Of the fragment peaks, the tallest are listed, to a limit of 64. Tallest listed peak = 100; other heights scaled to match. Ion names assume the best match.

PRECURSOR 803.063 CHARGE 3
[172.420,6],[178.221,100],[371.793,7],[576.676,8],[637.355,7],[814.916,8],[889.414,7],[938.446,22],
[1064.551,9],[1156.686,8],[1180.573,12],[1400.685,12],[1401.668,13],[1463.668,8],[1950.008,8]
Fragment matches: y_4 = 637.355, y_7 +DAD = 938.446, y_8 +K[GG] = 1180.573, y_10 +GY = 1400.685, b_10 = 1064.551
Best hit: VGSFQLFVEGYK[GG]DADYWLR, probable, 90%
PTMs: a diglycine remnant of ubiquitin on K12; Elemental formula: C113H159N27O32; Monoisotopic mass: 2406.1644 Da; Intensity explained: 26%; Cleavages seen: 5 of 18; Protein: Phosphatidylinositol 4-kinase type 2-alpha (PI4K2A, Q9BTU6); Position in protein: 257-275; Precursor neutral mass: 2406.167 Da; Order taken from the database: V1-E9, D13-D15, Y16-R19

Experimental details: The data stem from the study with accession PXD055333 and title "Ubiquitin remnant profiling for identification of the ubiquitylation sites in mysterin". The sample was sourced from Homo sapiens. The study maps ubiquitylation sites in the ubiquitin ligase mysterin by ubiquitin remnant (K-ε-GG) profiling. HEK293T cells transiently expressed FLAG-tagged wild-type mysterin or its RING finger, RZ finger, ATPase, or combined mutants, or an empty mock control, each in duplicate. Recorded for this sample: strain: HEK293T; material: cells; extract: K-ε-GG ubiquitin remnant peptide enrichment. Digested with trypsin. The measurements used Orbitrap Fusion Lumos as the mass spectrometer and HCD for fragmentation.